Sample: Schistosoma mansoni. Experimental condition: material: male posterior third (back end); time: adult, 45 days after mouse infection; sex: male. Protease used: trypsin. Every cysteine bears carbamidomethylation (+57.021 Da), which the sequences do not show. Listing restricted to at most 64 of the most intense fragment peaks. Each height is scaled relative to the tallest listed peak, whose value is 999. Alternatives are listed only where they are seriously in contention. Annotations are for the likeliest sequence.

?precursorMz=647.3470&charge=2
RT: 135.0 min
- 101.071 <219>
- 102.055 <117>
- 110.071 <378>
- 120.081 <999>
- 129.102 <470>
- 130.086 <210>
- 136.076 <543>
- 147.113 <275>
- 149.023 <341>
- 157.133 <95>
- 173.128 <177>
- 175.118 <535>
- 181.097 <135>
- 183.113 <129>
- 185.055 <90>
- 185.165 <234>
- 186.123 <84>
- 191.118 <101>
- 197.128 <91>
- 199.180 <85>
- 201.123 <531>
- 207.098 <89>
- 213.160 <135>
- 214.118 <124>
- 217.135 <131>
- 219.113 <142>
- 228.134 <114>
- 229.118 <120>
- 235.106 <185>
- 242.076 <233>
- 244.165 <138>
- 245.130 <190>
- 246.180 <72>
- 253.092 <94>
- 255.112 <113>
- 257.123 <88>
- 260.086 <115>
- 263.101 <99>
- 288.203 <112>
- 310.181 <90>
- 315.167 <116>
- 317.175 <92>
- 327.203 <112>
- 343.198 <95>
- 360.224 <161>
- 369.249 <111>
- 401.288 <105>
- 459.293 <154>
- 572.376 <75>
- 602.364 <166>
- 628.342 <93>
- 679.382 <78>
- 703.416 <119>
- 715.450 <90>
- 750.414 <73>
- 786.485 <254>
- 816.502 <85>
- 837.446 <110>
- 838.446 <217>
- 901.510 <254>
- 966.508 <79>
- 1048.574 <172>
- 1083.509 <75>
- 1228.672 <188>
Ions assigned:
147.113 → y(1)
246.180 → y(2)
360.224 → y(3)
459.293 → y(4)
572.376 → y(5)
703.416 → y(6)
816.502 → y(7)
260.086 → b(3)
129.102 → y(1)-H2O
130.086 → y(1)-NH3
343.198 → y(3)-NH3
242.076 → b(3)-H2O
327.203 → internal-IVN
120.081 → immonium F
Best match: GSDFALMIVNVK
Confidence: near certain
Error: -0.3 ppm; Cleavages seen: 8 of 11; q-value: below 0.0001